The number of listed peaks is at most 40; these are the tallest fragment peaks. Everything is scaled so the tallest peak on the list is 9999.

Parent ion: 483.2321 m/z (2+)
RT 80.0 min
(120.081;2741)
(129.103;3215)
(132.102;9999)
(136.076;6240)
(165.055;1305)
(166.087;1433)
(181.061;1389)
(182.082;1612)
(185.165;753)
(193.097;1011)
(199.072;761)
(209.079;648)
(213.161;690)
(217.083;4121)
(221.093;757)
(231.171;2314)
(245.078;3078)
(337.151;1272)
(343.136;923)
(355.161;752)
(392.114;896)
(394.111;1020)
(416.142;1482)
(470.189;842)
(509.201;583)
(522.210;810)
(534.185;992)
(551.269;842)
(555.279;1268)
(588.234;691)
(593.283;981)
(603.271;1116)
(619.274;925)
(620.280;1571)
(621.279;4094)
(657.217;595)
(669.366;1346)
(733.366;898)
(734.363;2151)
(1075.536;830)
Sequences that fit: {"DENGVGYVL": "99%"}
Modified residues: none
Calculated monoisotopic mass: 964.4502 Da
Mass error: -0.5 ppm
Explained intensity: 41%
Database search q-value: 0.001
Protein: Tartrate-resistant acid phosphatase type 5 (ACP5, P13686)
Protein positions: 249-257
Species: Homo sapiens
Measured neutral mass: 964.450 Da
Residues the ladder does not order: D1-E2, N3-G4, V5-Y7
Labelled peaks: 132.102 is y1+, 231.171 is y2+, 245.078 is b2+, 416.142 is b4+, 213.161 is y2-H2O+, 217.083 is a2+, 136.076 is immonium Y

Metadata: Biological source: Homo sapiens. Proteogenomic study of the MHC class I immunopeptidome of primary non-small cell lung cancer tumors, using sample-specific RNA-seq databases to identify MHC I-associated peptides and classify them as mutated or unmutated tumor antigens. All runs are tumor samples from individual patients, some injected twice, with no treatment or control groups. Conditions of this sample: material: lung tumor tissue; clinical group: non-small cell lung carcinoma; extract: MHC class I immunoprecipitation (W6/32), eluted peptides. Protease digestion: not performed. These spectra were measured on orbitrap.